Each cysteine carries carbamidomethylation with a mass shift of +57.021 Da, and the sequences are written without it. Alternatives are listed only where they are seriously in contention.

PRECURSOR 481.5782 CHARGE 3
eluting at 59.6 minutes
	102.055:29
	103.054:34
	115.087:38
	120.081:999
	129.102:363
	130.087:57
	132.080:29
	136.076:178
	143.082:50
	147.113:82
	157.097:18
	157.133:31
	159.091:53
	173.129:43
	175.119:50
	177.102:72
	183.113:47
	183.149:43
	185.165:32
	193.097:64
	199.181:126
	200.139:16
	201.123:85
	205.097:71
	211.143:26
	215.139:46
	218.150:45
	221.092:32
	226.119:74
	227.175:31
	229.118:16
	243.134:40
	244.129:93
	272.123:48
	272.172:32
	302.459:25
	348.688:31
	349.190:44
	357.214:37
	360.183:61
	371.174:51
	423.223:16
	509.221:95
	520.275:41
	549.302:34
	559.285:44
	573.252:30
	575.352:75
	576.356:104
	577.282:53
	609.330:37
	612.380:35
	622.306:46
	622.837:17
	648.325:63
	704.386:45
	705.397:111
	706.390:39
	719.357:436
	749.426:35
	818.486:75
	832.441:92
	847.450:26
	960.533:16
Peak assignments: 147.11 = y1 +K | 218.15 = y2 +A | 349.19 = y3 +M | 509.22 = y4 +C | 622.31 = y5 +L | 719.36 = y6 +P | 360.18 = y6++ | 832.44 = y7 +L | 960.53 = y8 +K | 648.33 = y11++ +GYD | 205.10 = b2 +FG | 129.10 = y1-H2O | 130.09 = y1-NH3 | 200.14 = y2-H2O | 201.12 = y2-NH3 | 177.10 = a2 | 183.15 = internal-LP-CO | 193.10 = internal-GY-CO | 211.14 = internal-LP | 221.09 = internal-GY | 244.13 = internal-DK | 357.21 = internal-DKL | 371.17 = internal-PLC | 520.28 = internal-YDKL | 573.25 = internal-PLCMA | 120.08 = immonium F | 136.08 = immonium Y
Best hit: FGYDKLPLCMAK (very high, 99%)
Mods: only the fixed ones; Molecular formula: C66H103N15O17S2; Calculated mass: 1441.7098 Da; Cleavages seen: 10 of 11; Measured neutral mass: 1441.713 Da; Residues the ladder does not order: Y3-D4

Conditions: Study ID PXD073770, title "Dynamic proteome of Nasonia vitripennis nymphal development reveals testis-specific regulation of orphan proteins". The sample originates from Nasonia vitripennis. The enzyme used for digestion was trypsin. Spectra from Q Exactive HF.